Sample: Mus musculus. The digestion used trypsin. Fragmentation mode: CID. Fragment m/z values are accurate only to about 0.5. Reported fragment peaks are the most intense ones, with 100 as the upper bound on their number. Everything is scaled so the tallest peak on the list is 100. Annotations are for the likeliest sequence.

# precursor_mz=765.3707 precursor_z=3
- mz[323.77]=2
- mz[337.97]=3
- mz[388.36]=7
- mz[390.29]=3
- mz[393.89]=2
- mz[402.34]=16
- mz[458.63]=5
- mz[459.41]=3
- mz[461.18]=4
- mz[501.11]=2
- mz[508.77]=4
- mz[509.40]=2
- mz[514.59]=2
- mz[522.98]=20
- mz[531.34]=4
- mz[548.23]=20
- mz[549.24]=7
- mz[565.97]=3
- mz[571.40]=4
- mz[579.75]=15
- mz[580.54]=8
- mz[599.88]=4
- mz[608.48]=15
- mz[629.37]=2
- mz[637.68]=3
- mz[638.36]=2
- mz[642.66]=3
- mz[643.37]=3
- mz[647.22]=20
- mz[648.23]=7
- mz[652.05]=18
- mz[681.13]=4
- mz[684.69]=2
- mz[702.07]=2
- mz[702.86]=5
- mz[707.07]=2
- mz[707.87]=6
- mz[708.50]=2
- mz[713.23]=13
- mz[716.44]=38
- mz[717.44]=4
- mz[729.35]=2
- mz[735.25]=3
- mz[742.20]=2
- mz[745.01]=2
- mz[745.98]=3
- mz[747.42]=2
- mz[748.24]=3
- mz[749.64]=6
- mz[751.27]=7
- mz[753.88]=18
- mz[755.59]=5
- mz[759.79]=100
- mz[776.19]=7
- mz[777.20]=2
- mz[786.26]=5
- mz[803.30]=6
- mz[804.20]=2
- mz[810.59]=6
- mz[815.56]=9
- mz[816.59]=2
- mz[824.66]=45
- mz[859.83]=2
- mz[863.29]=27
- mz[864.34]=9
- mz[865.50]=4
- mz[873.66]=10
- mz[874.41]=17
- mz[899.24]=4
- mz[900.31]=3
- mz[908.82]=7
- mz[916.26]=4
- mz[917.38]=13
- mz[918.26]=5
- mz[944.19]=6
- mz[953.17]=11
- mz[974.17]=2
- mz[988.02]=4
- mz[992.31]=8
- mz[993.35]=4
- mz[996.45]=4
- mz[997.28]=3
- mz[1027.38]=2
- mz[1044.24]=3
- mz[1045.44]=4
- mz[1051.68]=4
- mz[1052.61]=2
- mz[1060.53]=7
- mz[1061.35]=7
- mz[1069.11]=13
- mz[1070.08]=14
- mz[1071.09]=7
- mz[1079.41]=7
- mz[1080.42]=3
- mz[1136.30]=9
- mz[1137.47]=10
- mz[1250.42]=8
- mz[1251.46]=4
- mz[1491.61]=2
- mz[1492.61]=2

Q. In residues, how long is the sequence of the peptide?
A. 18 residues.

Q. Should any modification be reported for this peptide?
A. Yes. The peptide carries the following: a TMT 6/10/11-plex tag on the N-terminus and carbamidomethylation on C2.

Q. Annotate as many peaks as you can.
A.
- 461.18: y4
- 548.23: y5 +S
- 647.22: y6 +V
- 776.19: y7 +E
- 863.29: y8 +S
- 992.31: y9 +E
- 1079.41: y10 +S
- 1136.30: y11 +G
- 1250.42: y12 +N
- 1491.61: y14 +IQ
- 803.30: b4
- 402.34: b4^2
- 458.63: b5^2 +I
- 522.98: b6^2 +Q
- 579.75: b7^2 +N
- 608.48: b8^2 +G
- 652.05: b9^2 +S
- 716.44: b10^2 +E
- 759.79: b11^2 +S
- 824.66: b12^2 +E
- 873.66: b13^2 +V
- 917.38: b14^2 +S
- 953.17: b15^2 +A
- 996.45: b16^2 +S
- 1060.53: b17^2 +Q
- 786.26: b4-NH3
- 549.24: y5+i
- 648.23: y6+i
- 777.20: y7+i
- 804.20: b4+i
- 864.34: y8+i
- 993.35: y9+i
- 1080.42: y10+i
- 1251.46: y12+i
- 1492.61: y14+i

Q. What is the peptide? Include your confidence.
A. [TMT6plex]-RC[Carbamidomethyl]QEIQNGSESEVSASQR
Confidence: near certain, 99%
Other candidates: none found

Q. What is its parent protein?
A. Protein SGT1 homolog (Sugt1, Q9CX34), residues 121 to 138.

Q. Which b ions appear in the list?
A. b4, b5, b6, b7, b8, b9, b10, b11, b12, b13, b14, b15, b16 and b17.